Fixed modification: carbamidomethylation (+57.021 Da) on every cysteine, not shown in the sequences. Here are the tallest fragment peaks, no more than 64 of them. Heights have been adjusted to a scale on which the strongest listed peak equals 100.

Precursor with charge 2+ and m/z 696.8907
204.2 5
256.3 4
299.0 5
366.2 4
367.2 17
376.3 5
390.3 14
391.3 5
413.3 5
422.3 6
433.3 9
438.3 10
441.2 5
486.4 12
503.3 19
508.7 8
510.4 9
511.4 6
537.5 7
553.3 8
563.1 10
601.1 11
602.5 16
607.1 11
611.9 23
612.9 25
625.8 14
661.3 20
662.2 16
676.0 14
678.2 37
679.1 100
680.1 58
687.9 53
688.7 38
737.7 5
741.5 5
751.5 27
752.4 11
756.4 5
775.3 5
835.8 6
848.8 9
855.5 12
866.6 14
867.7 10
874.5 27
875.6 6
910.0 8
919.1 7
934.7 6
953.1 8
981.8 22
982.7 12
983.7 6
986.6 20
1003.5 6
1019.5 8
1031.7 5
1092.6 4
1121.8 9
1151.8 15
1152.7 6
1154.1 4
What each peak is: 204.2 (y2), 390.3 (y4), 503.3 (y5), 602.5 (y6), 866.6 (y8), 981.8 (y9), 1151.8 (y11), 1003.5 (b9), 486.4 (y5-NH3), 510.4 (b5-NH3), 986.6 (b9-NH3), 687.9 (parent-H2O(2+)), 391.3 (y4+i), 867.7 (y8+i), 982.7 (y9+i), 1152.7 (y11+i)
Peptide call: QLGIDYTVISVGK (almost certain, 99%)
Modified residues: none | Molecular formula: C63H105N15O20 | Calculated monoisotopic mass: 1391.7660 Da | Bonds covered: 7 of 12 | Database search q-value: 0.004 | Precursor neutral mass: 1391.767 Da | Stretches of unproven order: Q1-L2, G3-I4, Y6-T7, S10-V11, G12-K13

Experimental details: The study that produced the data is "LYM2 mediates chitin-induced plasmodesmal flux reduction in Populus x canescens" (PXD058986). The sample was taken from Populus tremula x Populus alba. The study asks whether poplar LYM2 paralogs and PcLYM2-2 splice variants are made as proteins and bind chitin. Leaf protein extracts of soil-grown grey poplar were enriched on chitin magnetic beads, and the pull-downs were separated by SDS-PAGE, digested in-gel and analysed by LC-MS/MS; there is no control group. Experimental condition: strain: INRA 717-1B4; material: leaf; extract: chitin bead affinity pull-down, SDS-PAGE gel slice in-gel tryptic digest. Enzymatic digestion was performed using trypsin. Which instrument? LTQ Orbitrap Velos. Expect fragment mass errors of up to 0.5 m/z.